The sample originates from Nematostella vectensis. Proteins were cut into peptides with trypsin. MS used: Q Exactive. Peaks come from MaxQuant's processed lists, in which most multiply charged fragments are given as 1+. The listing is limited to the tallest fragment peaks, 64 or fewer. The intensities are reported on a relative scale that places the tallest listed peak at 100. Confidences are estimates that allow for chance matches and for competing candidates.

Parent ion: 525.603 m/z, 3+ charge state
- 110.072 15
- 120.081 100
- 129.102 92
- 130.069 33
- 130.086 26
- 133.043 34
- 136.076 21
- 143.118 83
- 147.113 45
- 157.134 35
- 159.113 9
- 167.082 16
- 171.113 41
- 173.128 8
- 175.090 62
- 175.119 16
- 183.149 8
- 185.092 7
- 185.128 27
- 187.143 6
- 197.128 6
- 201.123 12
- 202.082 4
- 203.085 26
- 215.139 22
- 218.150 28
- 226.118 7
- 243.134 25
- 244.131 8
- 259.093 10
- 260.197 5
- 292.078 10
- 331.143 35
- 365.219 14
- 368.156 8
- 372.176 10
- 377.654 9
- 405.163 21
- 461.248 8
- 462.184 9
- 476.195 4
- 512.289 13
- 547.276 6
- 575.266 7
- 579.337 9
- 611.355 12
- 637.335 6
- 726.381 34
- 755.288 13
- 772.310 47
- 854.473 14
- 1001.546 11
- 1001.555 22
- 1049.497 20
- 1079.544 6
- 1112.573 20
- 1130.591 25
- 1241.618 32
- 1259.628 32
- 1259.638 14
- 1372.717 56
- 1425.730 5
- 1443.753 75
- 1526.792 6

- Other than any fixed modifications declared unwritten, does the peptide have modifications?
  No.

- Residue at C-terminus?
  K, lysine.

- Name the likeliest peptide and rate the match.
  MALEEFKDVFFAK (0.99)

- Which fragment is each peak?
  imm(F) (120.081), y(1)-H2O (129.102), y(1)-NH3 (130.086), y(1) (147.113), internal-AL-CO (157.134), a(2) (175.090), internal-AL (185.128), y(2)-NH3 (201.123), b(2) (203.085), internal-LE-CO (215.139), y(2) (218.150), internal-LE (243.134), internal-KD (244.131), internal-EE (259.093), y(3) (365.219), internal-LEE (372.176), y(4) (512.289), y(5) (611.355), y(6) (726.381), y(7) (854.473), y(8) (1001.546), y(9)-H2O (1112.573), y(9) (1130.591), y(10)-H2O (1241.618), y(10) (1259.628), y(11) (1372.717), y(12)-H2O (1425.730), y(12) (1443.753)

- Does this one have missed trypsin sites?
  1 altogether: after K7.

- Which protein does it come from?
  Thioredoxin domain-containing protein (NEMVEDRAFT_v1g162401, A7RT76), residues 55 to 67.

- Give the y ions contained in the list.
  y1, y2, y3, y4, y5, y6, y7, y8, y9, y10, y11 and y12.

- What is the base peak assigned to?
  The annotation at m/z 120.081 is imm(F), which stands for the immonium ion of phenylalanine.